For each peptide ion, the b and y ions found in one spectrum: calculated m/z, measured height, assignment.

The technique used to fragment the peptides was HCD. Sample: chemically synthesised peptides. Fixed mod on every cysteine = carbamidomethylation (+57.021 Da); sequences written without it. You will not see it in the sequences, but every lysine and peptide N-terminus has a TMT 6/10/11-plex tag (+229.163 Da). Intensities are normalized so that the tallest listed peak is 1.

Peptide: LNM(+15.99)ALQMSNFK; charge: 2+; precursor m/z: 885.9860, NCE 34
343.254:0.89 b1
376.276:1.00 y1
457.297:0.56 b2
523.344:0.56 y2
604.333:0.17 b3
637.387:0.33 y3
675.370:0.28 b4
788.454:0.22 b5
855.460:0.61 y5
916.512:0.17 b6
983.518:0.72 y6
1047.553:0.06 b7
1096.602:0.39 y7
1167.639:0.28 y8
1248.628:0.06 b9
1428.718:0.11 y10

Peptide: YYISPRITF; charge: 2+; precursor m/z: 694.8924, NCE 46
166.086:0.09 y1
267.134:0.08 y2
393.234:0.66 b1
505.287:0.06 b6++
536.319:0.02 y4
556.297:1.00 b2
633.372:0.11 y5
669.381:0.47 b3
720.404:0.06 y6
756.413:0.34 b4
833.488:0.05 y7
853.466:0.03 b5
996.551:0.06 y8

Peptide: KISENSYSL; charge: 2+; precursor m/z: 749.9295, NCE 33
132.102:0.03 y1
219.134:0.16 y2
382.197:0.03 y3
458.797:0.16 b4++
515.818:0.32 b5++
559.335:1.00 b6++
587.428:0.08 b1
640.866:0.86 b7++
684.382:0.69 b8++
700.512:0.03 b2
787.544:0.02 b3
916.587:0.03 b4
1030.630:0.04 b5
1117.662:0.05 b6
1280.725:0.02 b7

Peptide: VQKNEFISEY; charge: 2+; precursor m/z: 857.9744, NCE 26
182.081:0.02 y1
329.239:0.09 b1
398.156:0.02 y3
457.297:0.03 b2
529.324:0.26 b5++
602.858:0.56 b6++
659.400:1.00 b7++
702.916:0.43 b8++
767.438:0.80 b9++
814.555:0.02 b3
928.598:0.01 b4
1057.641:0.02 b5
1204.709:0.03 b6
1258.652:0.02 y8
1317.793:0.03 b7
1386.710:0.04 y9

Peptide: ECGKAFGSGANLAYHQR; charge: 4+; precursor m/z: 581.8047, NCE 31
175.119:0.08 y1
220.622:0.06 y3++
302.154:0.10 y4++
303.178:0.06 y2
337.672:0.08 y5++
359.213:0.01 b1
394.214:0.04 y6++
440.236:0.19 y3
451.236:0.05 y7++
467.265:0.06 b4++
502.784:0.12 b5++
576.318:0.20 b6++
587.292:0.01 y11++
603.300:0.47 y4
604.829:0.08 b7++
648.345:0.09 b8++
674.337:0.44 y5
674.680:0.02 b15+++
676.855:0.35 b9++
712.374:0.40 b10++
717.367:0.02 b16+++
769.395:1.00 b11++
787.421:0.09 y6
825.937:0.13 b12++
861.456:0.17 b13++
901.464:0.07 y7
942.988:0.04 b14++
1029.522:0.01 y9

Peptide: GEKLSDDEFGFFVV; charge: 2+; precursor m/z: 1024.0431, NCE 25
217.155:0.01 y2
364.223:0.01 y3
416.234:0.02 b2
602.335:0.14 b7++
666.856:0.05 b8++
715.381:0.01 y6
740.390:0.08 b9++
768.901:0.12 b10++
842.435:0.53 b11++
844.424:0.01 y7
886.576:0.01 b4
915.969:0.99 b12++
965.504:1.00 b13++
1088.635:0.04 b6
1203.662:0.03 b7
1332.705:0.02 b8
1479.773:0.02 b9
1536.795:0.02 b10
1683.863:0.02 b11

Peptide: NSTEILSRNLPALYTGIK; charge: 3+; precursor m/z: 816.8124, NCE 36
344.213:0.14 b1
376.276:1.00 y1
431.245:0.06 b2
489.360:0.18 y2
532.293:0.07 b3
546.381:0.30 y3
565.822:0.15 b8++
622.843:0.19 b9++
647.429:0.28 y4
661.335:0.26 b4
727.912:0.07 b11++
737.951:0.03 y11++
763.430:0.23 b12++
774.419:0.30 b5
810.492:0.56 y5
819.972:0.20 b13++
838.009:0.08 y13++
887.504:0.26 b6
894.551:0.27 y14++
901.504:0.16 b14++
923.576:0.12 y6
952.028:0.09 b15++
959.072:0.06 y15++
974.536:0.09 b7
994.613:0.09 y7
1009.596:0.10 y16++
1037.081:0.15 b17++
1053.112:0.20 y17++
1091.666:0.45 y8
1130.637:0.06 b8
1204.750:0.06 y9
1318.793:0.08 y10

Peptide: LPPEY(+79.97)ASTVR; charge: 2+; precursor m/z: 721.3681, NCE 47
175.119:1.00 y1
274.187:0.24 y2
343.254:0.87 b1
375.235:0.13 y3
440.307:0.08 b2
462.267:0.14 y4
501.718:0.11 y8++
533.304:0.12 y5
666.402:0.23 b4
776.334:0.17 y6
905.376:0.08 y7
909.432:0.03 b5
1002.429:0.19 y8
1099.482:0.20 y9

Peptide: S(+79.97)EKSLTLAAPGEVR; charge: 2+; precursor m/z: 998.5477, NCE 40
175.119:1.00 y1
274.187:0.94 y2
557.304:0.65 y5
628.341:0.28 y6
699.378:0.31 y7
735.946:0.15 y12++
800.467:0.10 y13++
812.462:0.15 y8
913.510:0.27 y9
1026.594:0.19 y10
1113.626:0.14 y11
1470.884:0.10 y12